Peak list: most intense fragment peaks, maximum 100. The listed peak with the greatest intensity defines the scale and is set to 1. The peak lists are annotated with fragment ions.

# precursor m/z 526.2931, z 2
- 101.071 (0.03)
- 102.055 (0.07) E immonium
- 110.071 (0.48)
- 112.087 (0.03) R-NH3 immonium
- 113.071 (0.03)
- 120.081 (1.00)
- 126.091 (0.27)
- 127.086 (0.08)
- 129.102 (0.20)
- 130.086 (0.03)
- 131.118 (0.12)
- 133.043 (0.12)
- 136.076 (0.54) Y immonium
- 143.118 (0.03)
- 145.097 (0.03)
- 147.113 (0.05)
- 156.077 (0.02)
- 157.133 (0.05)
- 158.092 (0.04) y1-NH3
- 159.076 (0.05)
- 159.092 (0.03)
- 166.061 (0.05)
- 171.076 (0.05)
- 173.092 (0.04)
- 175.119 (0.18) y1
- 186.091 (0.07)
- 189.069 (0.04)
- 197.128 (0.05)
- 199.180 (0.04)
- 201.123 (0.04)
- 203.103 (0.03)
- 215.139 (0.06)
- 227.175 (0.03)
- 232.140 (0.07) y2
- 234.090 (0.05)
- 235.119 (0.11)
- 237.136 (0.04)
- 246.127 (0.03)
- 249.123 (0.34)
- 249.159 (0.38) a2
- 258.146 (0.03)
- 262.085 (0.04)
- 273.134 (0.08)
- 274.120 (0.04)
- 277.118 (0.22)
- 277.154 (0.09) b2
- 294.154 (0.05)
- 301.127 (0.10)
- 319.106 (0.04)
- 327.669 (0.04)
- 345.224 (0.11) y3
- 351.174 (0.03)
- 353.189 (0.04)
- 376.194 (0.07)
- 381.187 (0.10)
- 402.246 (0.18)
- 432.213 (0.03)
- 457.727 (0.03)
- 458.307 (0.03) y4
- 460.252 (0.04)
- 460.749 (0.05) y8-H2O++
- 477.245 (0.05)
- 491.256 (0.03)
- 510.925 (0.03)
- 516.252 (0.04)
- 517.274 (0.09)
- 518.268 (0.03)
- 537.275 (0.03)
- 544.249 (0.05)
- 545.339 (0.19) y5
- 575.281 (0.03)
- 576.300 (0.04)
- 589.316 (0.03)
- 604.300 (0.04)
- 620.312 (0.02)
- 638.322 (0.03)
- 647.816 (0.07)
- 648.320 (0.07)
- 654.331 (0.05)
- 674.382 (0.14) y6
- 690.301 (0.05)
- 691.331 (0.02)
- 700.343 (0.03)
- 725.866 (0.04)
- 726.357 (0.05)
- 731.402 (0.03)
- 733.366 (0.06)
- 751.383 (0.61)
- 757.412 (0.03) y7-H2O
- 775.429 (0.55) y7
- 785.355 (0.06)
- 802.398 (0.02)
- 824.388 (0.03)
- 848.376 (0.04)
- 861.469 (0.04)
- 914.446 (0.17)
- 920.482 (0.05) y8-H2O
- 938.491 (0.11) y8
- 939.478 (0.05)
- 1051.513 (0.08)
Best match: LYTESLIGR
Confidence: high, 99%
Elemental formula: C47H78N12O15; Calculated monoisotopic mass: 1050.5710 Da; Precursor mass error: +0.7 ppm; Explained intensity: 28%; From protein: Multifunctional 2-oxoglutarate metabolism enzyme (SCO5281, Q9FBR4); Position in protein: 822-830; Species: Streptomyces coelicolor; Residues the ladder does not order: none

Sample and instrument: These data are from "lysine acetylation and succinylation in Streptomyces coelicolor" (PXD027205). Source organism: Streptomyces coelicolor. The proteins were cleaved with trypsin. Instrument: Q Exactive HF-X; fragmentation: HCD.